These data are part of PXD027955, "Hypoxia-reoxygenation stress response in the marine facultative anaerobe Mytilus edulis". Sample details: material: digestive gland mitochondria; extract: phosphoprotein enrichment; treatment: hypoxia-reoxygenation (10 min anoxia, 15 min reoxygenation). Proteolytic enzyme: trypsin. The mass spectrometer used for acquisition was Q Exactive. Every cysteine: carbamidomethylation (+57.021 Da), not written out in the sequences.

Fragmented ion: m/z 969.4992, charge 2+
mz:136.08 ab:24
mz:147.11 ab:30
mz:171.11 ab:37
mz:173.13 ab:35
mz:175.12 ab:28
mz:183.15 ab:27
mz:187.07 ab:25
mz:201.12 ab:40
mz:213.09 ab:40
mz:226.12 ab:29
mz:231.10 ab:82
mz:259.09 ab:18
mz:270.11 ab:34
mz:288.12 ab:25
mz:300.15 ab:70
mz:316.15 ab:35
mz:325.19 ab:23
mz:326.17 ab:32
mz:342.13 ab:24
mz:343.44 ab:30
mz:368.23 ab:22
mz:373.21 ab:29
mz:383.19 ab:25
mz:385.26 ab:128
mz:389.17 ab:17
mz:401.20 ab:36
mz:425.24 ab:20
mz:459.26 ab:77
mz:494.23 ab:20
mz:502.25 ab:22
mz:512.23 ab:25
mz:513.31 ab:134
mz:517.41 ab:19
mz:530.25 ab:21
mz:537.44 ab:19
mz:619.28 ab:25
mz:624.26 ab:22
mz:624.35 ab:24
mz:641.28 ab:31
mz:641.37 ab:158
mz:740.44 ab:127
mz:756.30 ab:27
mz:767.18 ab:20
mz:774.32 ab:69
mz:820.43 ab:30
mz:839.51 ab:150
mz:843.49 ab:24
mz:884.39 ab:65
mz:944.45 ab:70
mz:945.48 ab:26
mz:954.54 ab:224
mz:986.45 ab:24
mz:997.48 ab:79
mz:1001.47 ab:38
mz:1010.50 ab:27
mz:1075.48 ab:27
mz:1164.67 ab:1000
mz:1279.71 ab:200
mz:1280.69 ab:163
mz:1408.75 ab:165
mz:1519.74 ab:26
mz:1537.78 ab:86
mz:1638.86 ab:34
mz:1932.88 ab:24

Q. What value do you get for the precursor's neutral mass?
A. Subtract 1.00728 from the m/z and multiply the result by 2: 1936.984 Da.

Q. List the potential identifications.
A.
  LGETEEDPIDVVQGAPIR, probability 99%

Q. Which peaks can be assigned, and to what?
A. b_2 at 171.11 | y_1 at 175.12 | internal-GE at 187.07 | internal-DP at 213.09 | internal-GAP at 226.12 | internal-ET at 231.10 | internal-EE at 259.09 | internal-GET-H2O at 270.11 | internal-GET at 288.12 | b_3 at 300.15 | internal-DPI at 326.17 | internal-EDP at 342.13 | y_3-NH3 at 368.23 | a_4 at 373.21 | b_4-H2O at 383.19 | y_3 at 385.26 | b_4 at 401.20 | internal-PIDV at 425.24 | a_5 at 502.25 | b_5-H2O at 512.23 | y_5 at 513.31 | b_5 at 530.25 | y_6-NH3 at 624.35 | b_6-H2O at 641.28 | y_6 at 641.37 | y_7 at 740.44 | b_7-H2O at 756.30 | b_7 at 774.32 | y_8 at 839.51 | y_9 at 954.54 | y_11 at 1164.67 | y_12 at 1279.71 | y_13 at 1408.75 | y_14 at 1537.78 | y_15 at 1638.86

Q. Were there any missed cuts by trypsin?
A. None were missed.

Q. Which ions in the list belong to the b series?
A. b2, b3, b4, b5 and b7.

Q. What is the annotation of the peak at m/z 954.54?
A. m/z 954.54 is assigned as y_9, that is, the last 9 residues (DVVQGAPIR), charge 1+.